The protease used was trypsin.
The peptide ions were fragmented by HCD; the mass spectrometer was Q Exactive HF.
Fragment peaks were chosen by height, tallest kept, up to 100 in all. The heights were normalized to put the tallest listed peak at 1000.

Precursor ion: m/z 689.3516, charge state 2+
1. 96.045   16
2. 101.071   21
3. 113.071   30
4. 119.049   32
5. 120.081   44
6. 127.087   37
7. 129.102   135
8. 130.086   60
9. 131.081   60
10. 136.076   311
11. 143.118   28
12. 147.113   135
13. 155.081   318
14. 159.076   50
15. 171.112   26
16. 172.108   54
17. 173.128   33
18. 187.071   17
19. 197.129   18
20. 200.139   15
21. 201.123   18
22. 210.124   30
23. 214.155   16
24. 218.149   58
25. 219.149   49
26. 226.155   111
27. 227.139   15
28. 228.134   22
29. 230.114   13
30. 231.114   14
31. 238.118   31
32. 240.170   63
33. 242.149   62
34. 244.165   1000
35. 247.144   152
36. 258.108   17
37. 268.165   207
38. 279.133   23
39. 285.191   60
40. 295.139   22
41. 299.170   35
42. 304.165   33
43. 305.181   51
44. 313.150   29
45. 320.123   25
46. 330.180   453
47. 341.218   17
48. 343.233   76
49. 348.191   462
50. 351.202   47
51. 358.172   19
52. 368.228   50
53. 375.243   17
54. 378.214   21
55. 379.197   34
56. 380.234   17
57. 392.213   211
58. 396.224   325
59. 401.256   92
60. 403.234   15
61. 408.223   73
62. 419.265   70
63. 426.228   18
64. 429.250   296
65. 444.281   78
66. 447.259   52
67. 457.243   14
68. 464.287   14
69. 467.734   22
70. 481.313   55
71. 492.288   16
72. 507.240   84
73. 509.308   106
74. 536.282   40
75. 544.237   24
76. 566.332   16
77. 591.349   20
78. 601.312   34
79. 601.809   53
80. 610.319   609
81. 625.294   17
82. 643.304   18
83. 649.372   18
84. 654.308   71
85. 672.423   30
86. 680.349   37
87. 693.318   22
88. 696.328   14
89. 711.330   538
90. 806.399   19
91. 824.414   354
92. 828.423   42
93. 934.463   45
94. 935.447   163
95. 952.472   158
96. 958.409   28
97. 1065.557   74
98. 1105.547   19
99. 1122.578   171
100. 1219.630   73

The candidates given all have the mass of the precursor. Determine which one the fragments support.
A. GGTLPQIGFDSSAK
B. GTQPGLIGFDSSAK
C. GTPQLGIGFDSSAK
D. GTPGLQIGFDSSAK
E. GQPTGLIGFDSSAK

GTPGLQIGFDSSAK (D).

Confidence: near certain
Interpreted peaks:
101.071	imm(Q)
120.081	imm(F)
129.102	y1-H2O
130.086	y1-NH3
131.081	a2
147.113	y1
159.076	b2
200.139	y2-H2O
201.123	y2-NH3
218.149	y2
228.134	a3
238.118	b3-H2O
268.165	int. PGL
295.139	b4-H2O
299.170	int. GLQ
305.181	y3
313.150	b4
320.123	int. GFD
392.213	y4
396.224	int. PGLQ
408.223	b5-H2O
467.734	y9-H2O++
507.240	y5
509.308	int. PGLQI
536.282	b6-H2O
566.332	int. PGLQIG
601.312	y12-H2O++
601.809	y12-NH3++
610.319	y12++
649.372	b7-H2O
654.308	y6
680.349	precursor-H2O++
693.318	y7-H2O
711.330	y7
806.399	y8-H2O
824.414	y8
934.463	y9-H2O
935.447	y9-NH3
952.472	y9
1065.557	y10
1105.547	y11-NH3
1122.578	y11
1219.630	y12